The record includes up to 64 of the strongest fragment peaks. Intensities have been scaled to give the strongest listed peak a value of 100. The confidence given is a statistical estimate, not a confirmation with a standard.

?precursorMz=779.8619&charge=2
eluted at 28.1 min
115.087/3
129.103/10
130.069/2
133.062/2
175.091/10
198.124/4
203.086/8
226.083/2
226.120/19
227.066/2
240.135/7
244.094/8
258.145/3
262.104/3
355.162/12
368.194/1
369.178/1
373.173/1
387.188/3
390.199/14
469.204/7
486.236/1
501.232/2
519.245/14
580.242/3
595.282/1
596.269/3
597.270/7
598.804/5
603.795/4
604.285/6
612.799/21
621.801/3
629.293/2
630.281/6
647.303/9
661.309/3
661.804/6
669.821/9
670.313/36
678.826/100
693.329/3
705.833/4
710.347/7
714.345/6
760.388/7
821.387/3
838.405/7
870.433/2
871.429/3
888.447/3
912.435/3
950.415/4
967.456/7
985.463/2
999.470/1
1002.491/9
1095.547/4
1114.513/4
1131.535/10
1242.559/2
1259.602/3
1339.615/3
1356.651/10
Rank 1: MAPQENQLQEKEN [99%]
Modifications: none
Chemical formula: C63H103N19O25S
Precursor error: -0.0 ppm
Source protein: DNA repair protein XRCC4 (XRCC4, Q13426)
Species: Homo sapiens
Residues whose order the peaks leave open: none
Assigned peaks:
y1	133.062
y2	262.104
y3	390.199
y4	519.245
y5	647.303
y6	760.388
y7	888.447
y8	1002.491
y9	1131.535
y10	1259.602
y11	1356.651
y11++	678.826
y12++	714.345
b2	203.086
b8	912.435
y2-H2O	244.094
y3-NH3	373.173
y4-H2O	501.232
y5-H2O	629.293
y5-NH3	630.281
y7-H2O	870.433
y8-NH3	985.463
y9-NH3	1114.513
y10-NH3	1242.559
y11-NH3	1339.615
y11-H2O++	669.821
y11-NH3++	670.313
y12-NH3++	705.833
a2	175.091
int(PQ-CO)	198.124
int(PQ)	226.120
int(EK-H2O)	240.135
int(EK)	258.145
int(PQE)	355.162
int(EKE-H2O)	369.178
int(EKE)	387.188
int(PQEN)	469.204
int(PQENQ)	597.270
int(PQENQL)	710.347

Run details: Sample origin: Homo sapiens. The peptide ions were fragmented by HCD.